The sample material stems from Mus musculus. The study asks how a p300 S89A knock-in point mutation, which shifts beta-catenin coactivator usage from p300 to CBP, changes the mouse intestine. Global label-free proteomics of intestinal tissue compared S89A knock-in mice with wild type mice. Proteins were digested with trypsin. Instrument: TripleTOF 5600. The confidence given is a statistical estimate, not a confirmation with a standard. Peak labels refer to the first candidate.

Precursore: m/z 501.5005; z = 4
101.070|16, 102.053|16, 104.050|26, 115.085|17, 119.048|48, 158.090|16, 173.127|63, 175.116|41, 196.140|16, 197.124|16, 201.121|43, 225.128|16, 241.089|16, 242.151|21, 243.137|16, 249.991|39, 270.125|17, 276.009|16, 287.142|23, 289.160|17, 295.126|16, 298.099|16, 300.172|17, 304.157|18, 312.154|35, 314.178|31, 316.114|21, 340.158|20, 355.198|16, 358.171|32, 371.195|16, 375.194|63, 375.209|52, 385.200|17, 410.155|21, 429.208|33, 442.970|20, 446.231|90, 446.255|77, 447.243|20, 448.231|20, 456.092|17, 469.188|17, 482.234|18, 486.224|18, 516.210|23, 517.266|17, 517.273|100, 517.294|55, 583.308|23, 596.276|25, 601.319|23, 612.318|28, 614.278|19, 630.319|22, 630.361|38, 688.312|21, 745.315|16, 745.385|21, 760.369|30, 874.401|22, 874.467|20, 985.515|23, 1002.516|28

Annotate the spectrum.
y1 +R 175.116 | y2 +E 304.157 | y3 +A 375.194 | y4 +A 446.231 | y5 +A 517.273 | y6 +L 630.361 | y7 +D 745.385 | y8 +E 874.401 | y9 +Q 1002.516 | b2 +SL 201.121 | b5 +EAD 516.210 | b7 +LM 760.369 | y1-NH3 158.090 | y2-NH3 287.142 | y3-NH3 358.171 | y4-NH3 429.208 | y6-H2O 612.318 | b3-H2O 312.154 | a2 173.127 | QL internal 242.151 | EAD-H2O internal 298.099 | EAD internal 316.114 | LQE internal 371.195 | Q immonium 101.070 | E immonium 102.053 | M immonium 104.050

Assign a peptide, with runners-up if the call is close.
SLEADLMQLQEDLAAAER [0.99]

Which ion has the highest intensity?
m/z 517.273 corresponds to y5, i.e. the last 5 residues (AAAER), charge 1+.

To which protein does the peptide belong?
Myosin-11 (Myh11, O08638), residues 1684 to 1701.

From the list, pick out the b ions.
b2, b5 and b7.